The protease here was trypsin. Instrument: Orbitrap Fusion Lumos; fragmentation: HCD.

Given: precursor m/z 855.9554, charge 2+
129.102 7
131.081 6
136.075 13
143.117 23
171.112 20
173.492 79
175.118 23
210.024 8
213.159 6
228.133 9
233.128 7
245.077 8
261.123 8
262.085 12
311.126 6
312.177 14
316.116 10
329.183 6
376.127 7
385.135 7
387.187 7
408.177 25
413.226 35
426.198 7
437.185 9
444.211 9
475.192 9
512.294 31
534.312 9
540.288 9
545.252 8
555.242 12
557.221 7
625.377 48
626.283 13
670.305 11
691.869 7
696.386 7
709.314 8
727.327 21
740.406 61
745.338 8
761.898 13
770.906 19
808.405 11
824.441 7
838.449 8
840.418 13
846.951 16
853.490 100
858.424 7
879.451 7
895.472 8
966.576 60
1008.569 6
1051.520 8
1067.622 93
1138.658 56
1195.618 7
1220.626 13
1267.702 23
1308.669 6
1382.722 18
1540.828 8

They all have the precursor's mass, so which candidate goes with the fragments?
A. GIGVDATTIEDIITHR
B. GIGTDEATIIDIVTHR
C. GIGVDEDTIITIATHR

The answer is B. A count of matched b and y ions gives 6 for A, 21 for B and 6 for C.

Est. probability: 99%
Interpreted peaks: 143.117: a2, 171.112: b2, 175.118: y1, 213.159: int. IV, 228.133: b3, 245.077: int. DE, 312.177: y2, 316.116: int. DEA, 329.183: b4, 387.187: int. IGTD, 413.226: y3, 426.198: b5-18, 444.211: b5, 512.294: y4, 534.312: y9(2+), 555.242: b6-18, 625.377: y5, 626.283: b7-18, 691.869: y12(2+), 727.327: b8-18, 740.406: y6, 745.338: b8, 761.898: y14-18(2+), 770.906: y14(2+), 840.418: b9-18, 846.951: parent-18(2+), 853.490: y7, 858.424: b9, 966.576: y8, 1067.622: y9, 1138.658: y10, 1267.702: y11, 1382.722: y12